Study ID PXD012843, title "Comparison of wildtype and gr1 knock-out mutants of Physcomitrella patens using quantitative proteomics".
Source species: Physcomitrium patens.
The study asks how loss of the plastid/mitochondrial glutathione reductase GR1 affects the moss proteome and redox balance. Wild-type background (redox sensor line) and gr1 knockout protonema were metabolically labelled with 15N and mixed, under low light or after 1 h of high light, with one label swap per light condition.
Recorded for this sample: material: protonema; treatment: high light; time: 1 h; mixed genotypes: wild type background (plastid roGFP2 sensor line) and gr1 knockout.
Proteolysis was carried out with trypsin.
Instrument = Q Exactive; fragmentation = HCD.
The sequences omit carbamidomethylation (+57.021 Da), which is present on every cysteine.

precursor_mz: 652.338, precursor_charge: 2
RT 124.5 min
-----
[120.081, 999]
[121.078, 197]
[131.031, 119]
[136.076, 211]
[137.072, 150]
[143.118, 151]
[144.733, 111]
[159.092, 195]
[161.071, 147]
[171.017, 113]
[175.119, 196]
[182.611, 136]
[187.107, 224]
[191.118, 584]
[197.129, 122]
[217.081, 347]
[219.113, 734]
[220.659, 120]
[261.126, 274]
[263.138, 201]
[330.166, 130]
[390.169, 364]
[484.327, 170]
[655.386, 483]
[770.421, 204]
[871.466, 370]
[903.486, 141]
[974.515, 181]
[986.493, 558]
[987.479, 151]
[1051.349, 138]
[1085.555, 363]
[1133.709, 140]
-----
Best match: FAVDTDGNPVLR
Confidence: 99%
Mods: none; Matched intensity: 59%; Backbone bonds with an ion: 7 of 11; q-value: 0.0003; Species: Physcomitrium patens; Observed mass: 1302.661 Da
Fragment ions: 175.12: y1, 484.33: y4, 655.39: y6, 770.42: y7, 871.47: y8, 986.49: y9, 1085.56: y10, 219.11: b2, 191.12: a2, 197.13: internal-PV, 217.08: internal-DT, 120.08: imm F